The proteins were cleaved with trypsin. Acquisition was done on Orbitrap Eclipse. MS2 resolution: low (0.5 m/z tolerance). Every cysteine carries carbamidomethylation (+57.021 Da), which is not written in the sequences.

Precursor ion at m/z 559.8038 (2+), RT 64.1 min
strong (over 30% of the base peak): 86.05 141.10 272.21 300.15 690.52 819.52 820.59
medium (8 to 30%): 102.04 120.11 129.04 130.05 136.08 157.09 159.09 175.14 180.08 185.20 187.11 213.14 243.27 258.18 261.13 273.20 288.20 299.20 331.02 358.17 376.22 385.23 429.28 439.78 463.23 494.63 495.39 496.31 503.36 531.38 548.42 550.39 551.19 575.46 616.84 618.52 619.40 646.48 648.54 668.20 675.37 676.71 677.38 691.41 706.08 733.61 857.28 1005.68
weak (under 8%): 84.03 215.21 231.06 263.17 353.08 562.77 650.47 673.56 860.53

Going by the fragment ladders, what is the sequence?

Precursor: m/z 559.8038; charge: 2+; neutral mass: 1117.593 Da.

y series, read from the C-terminus, beginning at water plus a proton (19.018):
y1 175.14: +156.12 = R
y3 385.23: +210.09 = a gap that could be L/I + P
y4 548.42: +163.19 = Y
y5 619.40: +70.98 = A
y6 690.52: +71.12 = A
y7 819.52: +129.00 = E
y8 1005.68: +186.16 = W
What is left from the last y ion to MH+: 112.92 = L/I

b ions: N-terminus first, starting mass one proton (1.007):
b2 300.15: +299.14 = a gap that could be L/I + W
b3 429.28: +129.13 = E

So far the sequence reads LWEAAY<gap 210.09>R, with masses in place of the unread parts. L = Leu or Ile.

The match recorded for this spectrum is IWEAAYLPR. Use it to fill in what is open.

210.09 = LP (calculated 210.137)
Calculated mass 1117.592 Da; observed 1117.593 Da.

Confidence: firm, 99%
Fragment assignments:
* 175.14 = y1
* 385.23 = y3
* 548.42 = y4
* 619.40 = y5
* 690.52 = y6
* 819.52 = y7
* 1005.68 = y8
* 503.36 = y8(2+)
* 300.15 = b2
* 429.28 = b3
* 157.09 = y1-18
* 531.38 = y4-17
* 673.56 = y6-17
* 272.21 = y2 or a2
* 136.08 = imm Y
* 159.09 = imm W
* 691.41 = y6 M+1
* 820.59 = y7 M+1